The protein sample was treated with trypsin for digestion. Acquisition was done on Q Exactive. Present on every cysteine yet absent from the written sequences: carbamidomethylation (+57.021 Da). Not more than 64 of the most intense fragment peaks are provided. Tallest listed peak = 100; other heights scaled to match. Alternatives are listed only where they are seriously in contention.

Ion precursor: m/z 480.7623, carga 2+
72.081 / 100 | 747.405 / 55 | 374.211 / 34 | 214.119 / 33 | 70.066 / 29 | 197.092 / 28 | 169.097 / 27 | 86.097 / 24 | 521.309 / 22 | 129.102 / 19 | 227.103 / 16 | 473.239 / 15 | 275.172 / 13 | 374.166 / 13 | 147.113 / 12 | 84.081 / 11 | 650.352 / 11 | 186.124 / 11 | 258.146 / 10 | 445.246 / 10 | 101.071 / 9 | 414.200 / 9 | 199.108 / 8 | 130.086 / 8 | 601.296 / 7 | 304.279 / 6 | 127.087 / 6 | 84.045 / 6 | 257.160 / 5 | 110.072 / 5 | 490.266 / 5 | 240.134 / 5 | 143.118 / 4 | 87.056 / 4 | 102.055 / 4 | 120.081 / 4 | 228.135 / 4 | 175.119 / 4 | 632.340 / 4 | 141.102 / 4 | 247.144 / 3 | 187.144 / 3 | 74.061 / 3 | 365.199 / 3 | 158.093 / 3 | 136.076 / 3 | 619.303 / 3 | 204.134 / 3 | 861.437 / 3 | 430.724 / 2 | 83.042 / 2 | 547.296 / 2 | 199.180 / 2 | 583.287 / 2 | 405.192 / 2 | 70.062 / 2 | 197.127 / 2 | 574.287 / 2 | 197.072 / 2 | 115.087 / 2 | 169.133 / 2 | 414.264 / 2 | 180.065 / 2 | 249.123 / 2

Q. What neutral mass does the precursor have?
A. 959.510 Da [(m/z − 1.00728) × 2].

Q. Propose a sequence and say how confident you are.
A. VNPEFVQK
Confidence: firm

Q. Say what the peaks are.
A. 70.066 [imm. P] | 72.081 [imm. V] | 84.045 [imm. E-18] | 84.081 [imm. K-17] | 87.056 [imm. N] | 101.071 [imm. Q] | 102.055 [imm. E] | 120.081 [imm. F] | 129.102 [y1-18] | 130.086 [y1-17] | 147.113 [y1] | 186.124 [a2] | 197.092 [b2-17] | 199.108 [internal PE-28] | 214.119 [b2] | 227.103 [internal PE] | 228.135 [internal VQ] | 247.144 [internal FV] | 257.160 [y2-18] | 258.146 [y2-17] | 275.172 [y2] | 365.199 [y6-18^2] | 473.239 [internal PEFV] | 521.309 [y4] | 601.296 [internal PEFVQ] | 632.340 [y5-18] | 650.352 [y5] | 747.405 [y6]

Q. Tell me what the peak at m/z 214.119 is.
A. m/z 214.119 = b2; the first 2 residues (VN), charge 1+.

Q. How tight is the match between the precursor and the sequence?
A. The computed m/z is 480.7611; the error is therefore +2.5 ppm.

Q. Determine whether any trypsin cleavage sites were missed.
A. No, none.

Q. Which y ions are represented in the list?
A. y1, y2, y4, y5 and y6.